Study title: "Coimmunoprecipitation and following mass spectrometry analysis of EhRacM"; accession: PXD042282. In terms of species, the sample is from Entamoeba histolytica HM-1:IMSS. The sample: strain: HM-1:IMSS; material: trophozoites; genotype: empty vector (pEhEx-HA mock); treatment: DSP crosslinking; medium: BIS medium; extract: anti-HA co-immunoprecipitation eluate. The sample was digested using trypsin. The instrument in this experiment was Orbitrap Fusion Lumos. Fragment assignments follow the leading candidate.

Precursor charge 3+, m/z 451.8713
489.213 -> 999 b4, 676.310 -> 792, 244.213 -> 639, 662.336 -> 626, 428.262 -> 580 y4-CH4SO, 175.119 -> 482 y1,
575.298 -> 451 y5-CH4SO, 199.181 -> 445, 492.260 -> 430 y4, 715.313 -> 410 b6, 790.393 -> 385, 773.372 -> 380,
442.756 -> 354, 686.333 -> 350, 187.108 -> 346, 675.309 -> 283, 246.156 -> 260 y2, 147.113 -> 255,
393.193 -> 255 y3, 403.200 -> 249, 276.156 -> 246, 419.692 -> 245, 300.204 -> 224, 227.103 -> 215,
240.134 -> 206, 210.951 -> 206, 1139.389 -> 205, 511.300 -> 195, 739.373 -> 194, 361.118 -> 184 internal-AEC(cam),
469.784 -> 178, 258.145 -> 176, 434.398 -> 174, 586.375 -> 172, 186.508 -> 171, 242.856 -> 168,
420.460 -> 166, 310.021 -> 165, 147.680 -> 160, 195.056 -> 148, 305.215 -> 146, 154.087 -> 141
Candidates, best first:
- KAEC(cam)PEM(ox)VM(ox)AR [0.98]
Modified residues: carbamidomethylation on C4, oxidation on M7 and oxidation on M9 | Molecular formula: C53H92N16O19S3 | Theoretical neutral mass: 1352.5887 Da | Mass error: +2.5 ppm | Matched intensity: 31% | Taxon: Entamoeba histolytica | Neutral mass: 1352.592 Da | Order not shown by the fragments: K1-C4, P5-E6